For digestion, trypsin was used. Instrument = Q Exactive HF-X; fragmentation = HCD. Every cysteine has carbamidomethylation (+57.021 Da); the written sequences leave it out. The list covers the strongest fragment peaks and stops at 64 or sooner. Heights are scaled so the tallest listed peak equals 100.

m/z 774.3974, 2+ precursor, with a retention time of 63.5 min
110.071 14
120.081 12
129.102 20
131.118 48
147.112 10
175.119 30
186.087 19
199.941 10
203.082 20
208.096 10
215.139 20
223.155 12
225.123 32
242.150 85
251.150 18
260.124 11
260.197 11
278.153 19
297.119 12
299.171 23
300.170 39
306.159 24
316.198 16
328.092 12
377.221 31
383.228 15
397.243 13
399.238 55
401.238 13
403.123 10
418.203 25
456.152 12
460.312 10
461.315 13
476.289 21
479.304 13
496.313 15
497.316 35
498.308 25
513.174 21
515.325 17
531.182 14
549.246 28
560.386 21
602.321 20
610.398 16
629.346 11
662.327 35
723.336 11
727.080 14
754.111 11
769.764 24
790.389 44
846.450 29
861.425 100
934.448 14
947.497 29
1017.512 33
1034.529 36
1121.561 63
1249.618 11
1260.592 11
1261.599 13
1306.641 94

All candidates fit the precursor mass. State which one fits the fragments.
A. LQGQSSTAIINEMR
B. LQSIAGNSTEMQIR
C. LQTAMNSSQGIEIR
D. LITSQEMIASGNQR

A.

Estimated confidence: very strong
Peaks accounted for: y1 (175.119), y2 (306.159), y4 (549.246), y5 (662.327), y7 (846.450), y8 (947.497), y9 (1034.529), y10 (1121.561), y11 (1249.618), y12 (1306.641), b2 (242.150), b3 (299.171), y9-NH3 (1017.512), b2-NH3 (225.123), STA internal (260.124)